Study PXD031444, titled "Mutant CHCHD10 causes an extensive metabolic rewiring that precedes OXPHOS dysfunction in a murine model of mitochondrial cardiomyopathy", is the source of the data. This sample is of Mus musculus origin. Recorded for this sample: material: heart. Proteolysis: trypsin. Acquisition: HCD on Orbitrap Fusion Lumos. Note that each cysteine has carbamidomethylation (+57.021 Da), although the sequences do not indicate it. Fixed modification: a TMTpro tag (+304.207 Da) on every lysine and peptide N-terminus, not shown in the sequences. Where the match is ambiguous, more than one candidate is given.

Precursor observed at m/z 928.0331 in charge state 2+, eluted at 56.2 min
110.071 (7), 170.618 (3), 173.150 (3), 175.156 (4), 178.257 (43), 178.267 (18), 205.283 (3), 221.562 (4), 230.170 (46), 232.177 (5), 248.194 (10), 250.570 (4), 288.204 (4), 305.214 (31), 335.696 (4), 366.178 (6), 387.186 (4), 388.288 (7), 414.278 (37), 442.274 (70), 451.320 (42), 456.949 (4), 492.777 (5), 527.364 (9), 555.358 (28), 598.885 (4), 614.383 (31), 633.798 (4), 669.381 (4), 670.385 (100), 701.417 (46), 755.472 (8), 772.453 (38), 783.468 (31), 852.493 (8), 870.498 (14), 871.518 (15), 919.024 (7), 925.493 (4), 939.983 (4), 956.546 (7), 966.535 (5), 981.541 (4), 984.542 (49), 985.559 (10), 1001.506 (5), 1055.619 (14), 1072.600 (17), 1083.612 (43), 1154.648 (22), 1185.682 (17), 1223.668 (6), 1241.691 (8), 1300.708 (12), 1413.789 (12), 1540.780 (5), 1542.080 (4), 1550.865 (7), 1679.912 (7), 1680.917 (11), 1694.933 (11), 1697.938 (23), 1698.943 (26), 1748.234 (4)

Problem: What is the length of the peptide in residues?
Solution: The peptide has 11 residues.

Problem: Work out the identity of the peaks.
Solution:
451.320	y1+ +K
614.383	y2+ +Y
701.417	y3+ +S
772.453	y4+ +A
871.518	y5+ +V
985.559	y6+ +N
1072.600	y7+ +S
1185.682	y8+ +L
1300.708	y9+ +D
1413.789	y10+ +L
442.274	b1+ +H
555.358	b2+ +L
670.385	b3+ +D
783.468	b4+ +L
870.498	b5+ +S
984.542	b6+ +N
492.777	b6++
1083.612	b7+ +V
1154.648	b8+ +A
1241.691	b9+ +S
852.493	b5-H2O+
966.535	b6-H2O+
1223.668	b9-H2O+
414.278	a1+
527.364	a2+
755.472	a4+
956.546	a6+
1055.619	a7+
919.024	precursor-H2O++
110.071	immonium H
305.214	tag ion

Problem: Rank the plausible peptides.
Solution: HLDLSNVASYK 99%

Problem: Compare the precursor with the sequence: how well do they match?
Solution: With a calculated m/z of 928.0321, the error comes to +1.1 ppm.

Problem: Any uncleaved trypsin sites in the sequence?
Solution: It has none.